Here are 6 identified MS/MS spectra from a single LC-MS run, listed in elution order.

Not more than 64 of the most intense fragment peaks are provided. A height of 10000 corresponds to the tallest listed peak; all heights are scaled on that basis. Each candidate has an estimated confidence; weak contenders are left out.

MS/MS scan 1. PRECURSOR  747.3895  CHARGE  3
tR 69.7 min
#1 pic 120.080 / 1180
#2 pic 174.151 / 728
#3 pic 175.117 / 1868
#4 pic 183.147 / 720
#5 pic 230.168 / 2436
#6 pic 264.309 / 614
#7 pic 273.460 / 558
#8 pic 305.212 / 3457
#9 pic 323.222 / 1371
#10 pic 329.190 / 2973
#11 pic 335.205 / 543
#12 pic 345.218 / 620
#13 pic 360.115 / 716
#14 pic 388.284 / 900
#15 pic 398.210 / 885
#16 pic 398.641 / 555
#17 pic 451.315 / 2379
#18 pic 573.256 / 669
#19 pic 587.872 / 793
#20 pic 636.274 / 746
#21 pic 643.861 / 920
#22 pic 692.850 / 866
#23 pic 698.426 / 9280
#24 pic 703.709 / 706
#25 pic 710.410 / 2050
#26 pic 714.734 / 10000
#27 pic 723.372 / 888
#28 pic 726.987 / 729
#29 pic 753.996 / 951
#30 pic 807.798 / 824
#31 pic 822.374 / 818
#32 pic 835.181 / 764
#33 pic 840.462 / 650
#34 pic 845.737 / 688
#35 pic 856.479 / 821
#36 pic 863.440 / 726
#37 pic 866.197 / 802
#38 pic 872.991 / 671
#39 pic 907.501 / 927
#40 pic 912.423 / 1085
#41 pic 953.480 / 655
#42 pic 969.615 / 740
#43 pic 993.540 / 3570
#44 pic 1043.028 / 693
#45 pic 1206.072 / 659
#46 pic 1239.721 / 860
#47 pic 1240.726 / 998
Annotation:
- 175.117: y1 +R
- 329.190: y3 +PG
- 692.850: y9 2+
- 856.479: b5
- 710.410: b7 2+ +MK(tmtpro)
- 872.991: b10 2+ +PLD
- 398.210: y4-H3PO4
- 723.372: y7-H3PO4
- 643.861: y9-H3PO4 2+
- 907.501: b11-H3PO4 2+
- 714.734: parent-H3PO4 3+
- 305.212: whole tag
Hits: {"(tmtpro)-LSVHDMK(tmtpro)PLDS(ph)PGR": "strong, 90%"}
Chemical formula: C82[13C]14H161N22[15N]4O30PS
Error: -9.6 ppm
Share of listed intensity explained: 39%
Bond coverage: 5 of 13
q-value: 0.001
Neutral mass: 2239.147 Da

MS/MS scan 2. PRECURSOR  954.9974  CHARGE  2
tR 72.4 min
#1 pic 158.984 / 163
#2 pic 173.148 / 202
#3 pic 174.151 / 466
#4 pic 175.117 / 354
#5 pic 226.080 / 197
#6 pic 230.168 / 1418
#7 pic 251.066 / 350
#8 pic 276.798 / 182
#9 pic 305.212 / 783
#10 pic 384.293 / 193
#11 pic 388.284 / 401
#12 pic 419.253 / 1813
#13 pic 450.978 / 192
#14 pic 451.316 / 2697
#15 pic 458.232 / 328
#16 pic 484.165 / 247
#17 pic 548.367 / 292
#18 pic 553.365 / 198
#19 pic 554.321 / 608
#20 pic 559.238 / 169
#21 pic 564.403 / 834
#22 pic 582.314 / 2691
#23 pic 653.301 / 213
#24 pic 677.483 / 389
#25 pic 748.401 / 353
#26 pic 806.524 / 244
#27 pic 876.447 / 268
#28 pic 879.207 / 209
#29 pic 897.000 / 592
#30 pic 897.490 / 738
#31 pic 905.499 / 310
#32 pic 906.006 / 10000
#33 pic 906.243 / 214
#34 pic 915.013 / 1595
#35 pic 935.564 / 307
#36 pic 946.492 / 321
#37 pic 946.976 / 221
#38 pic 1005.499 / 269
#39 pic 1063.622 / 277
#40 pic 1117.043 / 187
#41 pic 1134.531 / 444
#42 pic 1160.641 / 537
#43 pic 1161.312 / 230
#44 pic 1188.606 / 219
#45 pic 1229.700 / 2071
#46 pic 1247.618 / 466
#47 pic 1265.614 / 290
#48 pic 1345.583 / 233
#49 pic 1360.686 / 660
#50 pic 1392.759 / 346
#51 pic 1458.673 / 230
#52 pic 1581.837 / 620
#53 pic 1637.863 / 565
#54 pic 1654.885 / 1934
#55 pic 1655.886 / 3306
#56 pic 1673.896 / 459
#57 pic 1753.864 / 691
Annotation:
- 451.316: y1 +K(tmtpro)
- 564.403: y2 +I
- 677.483: y3 +L
- 806.524: y4 +E
- 935.564: y5 +E
- 1063.622: y6 +Q
- 419.253: b1 +(tmtpro)-N
- 582.314: b2 +Y
- 1345.583: b8
- 1458.673: b9 +I
- 1229.700: y8-H3PO4
- 1392.759: y9-H3PO4
- 876.447: b5-H3PO4
- 1134.531: b7-H3PO4
- 1247.618: b8-H3PO4
- 1360.686: b9-H3PO4
- 554.321: a2
- 906.006: parent-H3PO4 2+
- 305.212: whole tag
Hits: {"(tmtpro)-NYPS(ph)QEELIK(tmtpro)": "very strong, 99%"}
Chemical formula: C70[13C]14H136N15[15N]4O28P
Error: -4.6 ppm
Share of listed intensity explained: 57%
Bond coverage: 8 of 9
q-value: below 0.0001
Organism: Homo sapiens
Neutral mass: 1907.980 Da

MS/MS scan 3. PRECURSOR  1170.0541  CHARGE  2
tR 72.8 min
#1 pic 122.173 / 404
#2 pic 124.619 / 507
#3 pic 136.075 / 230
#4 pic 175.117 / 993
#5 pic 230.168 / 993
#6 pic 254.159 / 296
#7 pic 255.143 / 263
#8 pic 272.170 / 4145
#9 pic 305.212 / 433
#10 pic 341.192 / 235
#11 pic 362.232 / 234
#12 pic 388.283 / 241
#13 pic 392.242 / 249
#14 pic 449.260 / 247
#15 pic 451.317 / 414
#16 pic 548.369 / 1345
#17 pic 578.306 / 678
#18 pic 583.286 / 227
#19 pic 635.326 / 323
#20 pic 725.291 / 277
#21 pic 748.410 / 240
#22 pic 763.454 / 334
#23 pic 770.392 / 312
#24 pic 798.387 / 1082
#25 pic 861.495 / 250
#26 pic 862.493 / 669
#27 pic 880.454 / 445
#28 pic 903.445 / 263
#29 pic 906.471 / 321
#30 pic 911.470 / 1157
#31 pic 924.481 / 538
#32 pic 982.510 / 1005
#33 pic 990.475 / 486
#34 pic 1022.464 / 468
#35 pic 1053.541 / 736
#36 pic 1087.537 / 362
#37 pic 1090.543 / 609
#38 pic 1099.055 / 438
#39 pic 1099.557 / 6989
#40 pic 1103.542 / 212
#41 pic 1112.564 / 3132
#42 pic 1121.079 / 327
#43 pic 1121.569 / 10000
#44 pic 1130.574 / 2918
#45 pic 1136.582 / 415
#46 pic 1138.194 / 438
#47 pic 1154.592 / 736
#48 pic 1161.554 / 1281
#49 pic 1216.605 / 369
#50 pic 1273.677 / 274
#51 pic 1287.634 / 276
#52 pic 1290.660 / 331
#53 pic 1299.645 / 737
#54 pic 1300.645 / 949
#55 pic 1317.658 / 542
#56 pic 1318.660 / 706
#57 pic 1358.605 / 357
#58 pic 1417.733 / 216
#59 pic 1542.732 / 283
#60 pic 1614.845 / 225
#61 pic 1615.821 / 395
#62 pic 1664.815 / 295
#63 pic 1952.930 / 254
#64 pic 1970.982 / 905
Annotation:
- 175.117: y1 +R
- 272.170: y2 +P
- 725.291: y6
- 1022.464: y9 +PTV
- 362.232: b1 +(tmtpro)-G
- 449.260: b2 +S
- 578.306: b3 +E
- 635.326: b4 +G
- 798.387: b5 +Y
- 911.470: b6 +L
- 982.510: b7 +A
- 1053.541: b8 +A
- 1154.592: b9 +T
- 1317.658: b10 +Y
- 254.159: y2-H2O
- 255.143: y2-NH3
- 341.192: y3-H3PO4
- 924.481: y9-H3PO4
- 1087.537: y10-H3PO4
- 1136.582: b9-H2O
- 1299.645: b10-H2O
- 770.392: a5
- 1161.554: parent-NH3 2+
- 136.075: Imm-Y
- 305.212: whole tag
- 1300.645: b10-H2O iso1
- 1318.660: b10 iso1
Hits: {"(tmtpro)-GSEGYLAATYPTVGQTS(ph)PR": "very strong, 99%"}
Chemical formula: C93[13C]7H157N24[15N]2O36P
Error: -9.8 ppm
Share of listed intensity explained: 35%
Bond coverage: 13 of 18
Organism: Homo sapiens
Neutral mass: 2338.094 Da

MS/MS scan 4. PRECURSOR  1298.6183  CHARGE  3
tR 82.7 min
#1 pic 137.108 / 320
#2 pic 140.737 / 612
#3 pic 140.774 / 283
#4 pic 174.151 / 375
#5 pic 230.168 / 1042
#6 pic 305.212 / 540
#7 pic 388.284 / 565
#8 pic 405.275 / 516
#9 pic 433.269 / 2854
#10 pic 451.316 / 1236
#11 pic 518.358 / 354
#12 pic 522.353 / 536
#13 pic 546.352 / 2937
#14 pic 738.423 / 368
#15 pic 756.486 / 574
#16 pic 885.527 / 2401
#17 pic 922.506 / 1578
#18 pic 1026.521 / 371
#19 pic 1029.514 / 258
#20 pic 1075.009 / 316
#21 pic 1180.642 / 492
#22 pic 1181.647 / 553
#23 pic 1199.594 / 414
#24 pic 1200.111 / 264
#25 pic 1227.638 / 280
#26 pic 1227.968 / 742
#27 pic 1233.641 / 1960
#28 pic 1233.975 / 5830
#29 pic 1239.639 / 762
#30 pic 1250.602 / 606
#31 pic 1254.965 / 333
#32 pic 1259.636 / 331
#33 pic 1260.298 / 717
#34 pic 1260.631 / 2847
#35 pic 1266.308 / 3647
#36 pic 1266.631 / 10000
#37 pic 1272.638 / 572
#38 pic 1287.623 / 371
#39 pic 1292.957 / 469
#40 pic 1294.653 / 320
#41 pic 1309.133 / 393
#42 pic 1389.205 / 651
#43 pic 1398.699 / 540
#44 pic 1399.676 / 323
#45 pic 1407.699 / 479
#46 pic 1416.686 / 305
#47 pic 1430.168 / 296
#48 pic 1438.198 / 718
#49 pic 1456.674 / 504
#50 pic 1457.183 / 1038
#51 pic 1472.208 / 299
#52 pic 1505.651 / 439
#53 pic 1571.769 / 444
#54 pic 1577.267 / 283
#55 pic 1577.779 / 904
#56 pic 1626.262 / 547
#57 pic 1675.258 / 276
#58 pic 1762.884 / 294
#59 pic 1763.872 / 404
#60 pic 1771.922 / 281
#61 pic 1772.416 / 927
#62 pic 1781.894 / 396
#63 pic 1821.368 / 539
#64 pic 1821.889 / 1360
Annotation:
- 451.316: y1 +K(tmtpro)
- 522.353: y2 +A
- 738.423: y4 +SE
- 922.506: y6 +PS
- 433.269: b1 +(tmtpro)-Q
- 546.352: b2 +L
- 756.486: b4 +PL
- 885.527: b5 +E
- 1571.769: y12-H3PO4
- 1259.636: y22-H3PO4 2+
- 1180.642: b8-H3PO4
- 405.275: a1
- 518.358: a2
- 1292.957: parent-NH3 3+
- 305.212: whole tag
- 1181.647: b8-H3PO4 iso1
Hits: {"(tmtpro)-QLPLEPES(ph)PSGQVGPRPAPPQEES(ph)PSSEAK(tmtpro)": "strong, 85%"}
Chemical formula: C150[13C]14H265N39[15N]4O61P2
Error: -11.6 ppm
Share of listed intensity explained: 26%
Bond coverage: 8 of 29
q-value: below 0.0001
Organism: Homo sapiens
Neutral mass: 3892.833 Da

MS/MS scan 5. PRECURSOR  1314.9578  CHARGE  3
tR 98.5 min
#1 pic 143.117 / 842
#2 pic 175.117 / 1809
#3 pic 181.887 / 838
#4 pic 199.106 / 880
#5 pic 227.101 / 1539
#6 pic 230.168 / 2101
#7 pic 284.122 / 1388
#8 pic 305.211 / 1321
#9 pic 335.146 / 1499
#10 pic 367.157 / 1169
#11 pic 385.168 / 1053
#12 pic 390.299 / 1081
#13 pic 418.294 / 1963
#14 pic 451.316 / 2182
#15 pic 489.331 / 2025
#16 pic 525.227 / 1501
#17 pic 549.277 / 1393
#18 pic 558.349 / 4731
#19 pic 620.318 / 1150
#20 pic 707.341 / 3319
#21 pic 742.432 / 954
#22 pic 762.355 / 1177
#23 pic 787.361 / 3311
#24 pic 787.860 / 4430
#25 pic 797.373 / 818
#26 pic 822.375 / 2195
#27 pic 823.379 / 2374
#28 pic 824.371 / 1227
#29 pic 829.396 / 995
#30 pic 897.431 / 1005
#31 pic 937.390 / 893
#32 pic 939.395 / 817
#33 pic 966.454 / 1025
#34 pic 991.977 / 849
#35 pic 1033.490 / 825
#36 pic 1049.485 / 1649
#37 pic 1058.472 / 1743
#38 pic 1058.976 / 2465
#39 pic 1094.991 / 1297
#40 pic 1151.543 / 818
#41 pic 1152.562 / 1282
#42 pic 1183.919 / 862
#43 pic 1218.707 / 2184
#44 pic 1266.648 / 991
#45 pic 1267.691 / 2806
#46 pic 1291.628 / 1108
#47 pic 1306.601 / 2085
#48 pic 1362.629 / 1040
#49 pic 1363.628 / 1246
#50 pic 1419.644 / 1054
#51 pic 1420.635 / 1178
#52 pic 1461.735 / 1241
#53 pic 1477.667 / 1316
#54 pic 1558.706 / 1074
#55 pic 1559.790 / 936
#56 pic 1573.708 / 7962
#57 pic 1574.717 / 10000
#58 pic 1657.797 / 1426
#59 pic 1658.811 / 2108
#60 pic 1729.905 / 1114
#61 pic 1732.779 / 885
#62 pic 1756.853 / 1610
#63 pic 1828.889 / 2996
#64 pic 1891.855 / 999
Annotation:
- 175.117: y1 +R
- 335.146: y2 +C(cam)
- 549.277: y4 +TI
- 620.318: y5 +A
- 707.341: y6 +S
- 822.375: y7 +D
- 937.390: y8 +D
- 1151.543: y10 +TL
- 1362.629: y13 +GPG
- 1419.644: y14 +G
- 1573.708: y16 +PG
- 787.361: y16 2+
- 1058.472: y22 2+
- 418.294: b1 +(tmtpro)-L
- 489.331: b2 +A
- 897.431: b6
- 1558.706: b13
- 1657.797: b14 +V
- 1756.853: b15 +V
- 1049.485: y22-H2O 2+
- 1420.635: y30-H2O 2+
- 558.349: b3-H3PO4
- 742.432: b5-H3PO4
- 966.454: b7-H2O
- 1559.790: b14-H3PO4
- 1729.905: b16-H3PO4
- 390.299: a1
- 199.106: int PE-CO
- 227.101: int PE
- 284.122: int PEG
- 385.168: int PEGT
- 305.211: whole tag
- 787.860: y16 2+ iso1
- 1058.976: y22 2+ iso1
- 1363.628: y13 iso1
- 1574.717: y16 iso1
- 1658.811: b14 iso1
Hits: {"(tmtpro)-LAS(ph)PSGSTSSGLEVVAPEGTSAPGGGPGTLDDSATIC(cam)R": "very strong, 98%"}
Chemical formula: C154[13C]7H266N43[15N]2O65PS
Error: -0.3 ppm
Share of listed intensity explained: 67%
Bond coverage: 18 of 37
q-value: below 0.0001
Organism: Homo sapiens
Neutral mass: 3941.852 Da

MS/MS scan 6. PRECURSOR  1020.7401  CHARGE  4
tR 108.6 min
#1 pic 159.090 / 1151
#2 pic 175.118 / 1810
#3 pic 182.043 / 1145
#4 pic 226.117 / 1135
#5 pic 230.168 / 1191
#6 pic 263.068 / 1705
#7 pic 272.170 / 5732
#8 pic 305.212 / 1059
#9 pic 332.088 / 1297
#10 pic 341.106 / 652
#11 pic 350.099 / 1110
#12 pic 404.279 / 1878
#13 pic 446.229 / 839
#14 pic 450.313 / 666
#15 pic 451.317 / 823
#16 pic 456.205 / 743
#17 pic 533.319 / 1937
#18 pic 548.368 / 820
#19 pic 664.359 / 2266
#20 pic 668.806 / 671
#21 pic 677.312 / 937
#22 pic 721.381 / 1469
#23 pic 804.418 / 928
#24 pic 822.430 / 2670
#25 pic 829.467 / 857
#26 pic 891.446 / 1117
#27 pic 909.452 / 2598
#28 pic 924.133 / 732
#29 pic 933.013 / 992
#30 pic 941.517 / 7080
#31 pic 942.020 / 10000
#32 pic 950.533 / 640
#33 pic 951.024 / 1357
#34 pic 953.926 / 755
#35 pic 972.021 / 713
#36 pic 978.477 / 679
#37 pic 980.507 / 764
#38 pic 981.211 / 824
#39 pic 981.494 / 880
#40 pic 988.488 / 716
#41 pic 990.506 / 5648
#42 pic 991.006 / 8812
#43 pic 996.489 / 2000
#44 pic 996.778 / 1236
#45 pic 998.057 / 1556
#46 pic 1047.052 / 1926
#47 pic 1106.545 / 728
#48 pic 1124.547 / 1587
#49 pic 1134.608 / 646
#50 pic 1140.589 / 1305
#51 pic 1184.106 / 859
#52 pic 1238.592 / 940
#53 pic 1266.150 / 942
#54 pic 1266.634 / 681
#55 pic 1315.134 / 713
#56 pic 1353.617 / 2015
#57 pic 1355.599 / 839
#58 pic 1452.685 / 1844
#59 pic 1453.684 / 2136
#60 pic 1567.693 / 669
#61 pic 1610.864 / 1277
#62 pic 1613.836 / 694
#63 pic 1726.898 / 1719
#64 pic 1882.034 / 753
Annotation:
- 175.118: y1 +R
- 272.170: y2 +P
- 990.506: y14 2+
- 1047.052: y15 2+ +I
- 404.279: b1 +(tmtpro)-V
- 533.319: b2 +E
- 664.359: b3 +M
- 721.381: b4 +G
- 822.430: b5 +T
- 909.452: b6 +S
- 996.489: b7 +S
- 1124.547: b8 +Q
- 1238.592: b9 +N
- 1353.617: b10 +D
- 1452.685: b11 +V
- 1567.693: b12 +D
- 1882.034: y14-H3PO4
- 941.517: y14-H3PO4 2+
- 981.494: y14-H2O 2+
- 998.057: y15-H3PO4 2+
- 1134.608: y17-H3PO4 2+
- 804.418: b5-H2O
- 891.446: b6-H2O
- 978.477: b7-H2O
- 1106.545: b8-H2O
- 226.117: int PQ
- 263.068: int DM(ox)
- 332.088: int DM(ox)S-H2O
- 350.099: int DM(ox)S
- 456.205: int PQET
- 159.090: Imm-W
- 305.212: whole tag
- 942.020: y14-H3PO4 2+ iso1
- 991.006: y14 2+ iso1
- 1453.684: b11 iso1
Hits: {"(tmtpro)-VEMGTSSQNDVDM(ox)SWIPQETLNQINK(tmtpro)AS(ph)PR": "strong, 95%"}
Chemical formula: C157[13C]14H278N43[15N]4O61PS2
Error: -7.7 ppm
Share of listed intensity explained: 75%
Bond coverage: 16 of 29
Neutral mass: 4078.931 Da

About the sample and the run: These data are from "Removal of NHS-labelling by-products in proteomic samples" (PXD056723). Species in the dataset: Homo sapiens and Bos taurus. The sample: strain: Expi293; material: cell line tryptic peptides; treatment: pooled quench conditions; extract: phosphopeptide enriched (Zr IMAC); pooled channels: Tris, hydroxylamine, methylamine quench. Enzymatic digestion was performed using trypsin. The peptide ions were fragmented by HCD; the mass spectrometer was Orbitrap Ascend.